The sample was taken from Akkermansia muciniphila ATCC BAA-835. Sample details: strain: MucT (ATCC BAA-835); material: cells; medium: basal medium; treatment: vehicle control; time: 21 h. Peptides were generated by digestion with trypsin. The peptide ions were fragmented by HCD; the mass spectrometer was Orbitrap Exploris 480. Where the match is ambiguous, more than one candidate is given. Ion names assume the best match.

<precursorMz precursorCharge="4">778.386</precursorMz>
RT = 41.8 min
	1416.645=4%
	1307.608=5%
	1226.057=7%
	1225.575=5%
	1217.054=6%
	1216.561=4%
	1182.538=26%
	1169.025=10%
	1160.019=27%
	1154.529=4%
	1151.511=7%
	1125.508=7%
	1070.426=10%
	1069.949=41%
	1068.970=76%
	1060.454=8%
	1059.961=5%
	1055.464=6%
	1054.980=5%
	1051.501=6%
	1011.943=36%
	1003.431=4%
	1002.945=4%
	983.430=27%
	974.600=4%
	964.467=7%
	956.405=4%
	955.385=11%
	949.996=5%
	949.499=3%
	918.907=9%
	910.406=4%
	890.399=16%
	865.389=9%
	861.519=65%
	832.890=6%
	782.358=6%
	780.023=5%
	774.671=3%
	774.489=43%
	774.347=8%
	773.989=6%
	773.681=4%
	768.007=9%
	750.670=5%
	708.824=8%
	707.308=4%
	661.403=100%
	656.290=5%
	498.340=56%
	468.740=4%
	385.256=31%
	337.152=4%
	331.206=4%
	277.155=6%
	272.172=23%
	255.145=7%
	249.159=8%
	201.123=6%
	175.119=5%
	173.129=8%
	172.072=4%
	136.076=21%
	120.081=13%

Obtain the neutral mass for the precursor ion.
A neutral mass of 3109.515 Da follows from (m/z − 1.00728) × 4.

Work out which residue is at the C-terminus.
The residue is arginine (R).

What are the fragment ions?
imm(F) (120.081) | imm(Y) (136.076) | GN internal (172.072) | LS-CO internal (173.129) | y1 (175.119) | LS internal (201.123) | LY-CO internal (249.159) | y2-NH3 (255.145) | y2 (272.172) | LY internal (277.155) | y5++ (331.206) | y3 (385.256) | y4 (498.340) | y5 (661.403) | b13++ (708.824) | b21+++ (750.670) | y6 (774.489) | b14++ (782.358) | b15++ (832.890) | y7 (861.519) | b8 (865.389) | b16++ (890.399) | b17-NH3++ (910.406) | b17++ (918.907) | b9 (964.467) | y8 (974.600) | b18++ (983.430) | b19-H2O++ (1002.945) | b19-NH3++ (1003.431) | b19++ (1011.943) | b10 (1051.501) | b20-H2O++ (1059.961) | b20-NH3++ (1060.454) | b20++ (1068.970) | b21++ (1125.508) | b22-H2O++ (1160.019) | b22++ (1169.025) | b11 (1182.538) | b23-H2O++ (1216.561) | b23-NH3++ (1217.054) | b23++ (1225.575) | b13 (1416.645)

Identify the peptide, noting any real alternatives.
FGGFGRQDVSMPHFTDGEGNLSLYLLPR
ID confidence: high

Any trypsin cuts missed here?
1, on the C-terminal side of R6.

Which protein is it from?
1,4-alpha-glucan branching enzyme (Amuc_1751, B2UML3), residues 630 to 657.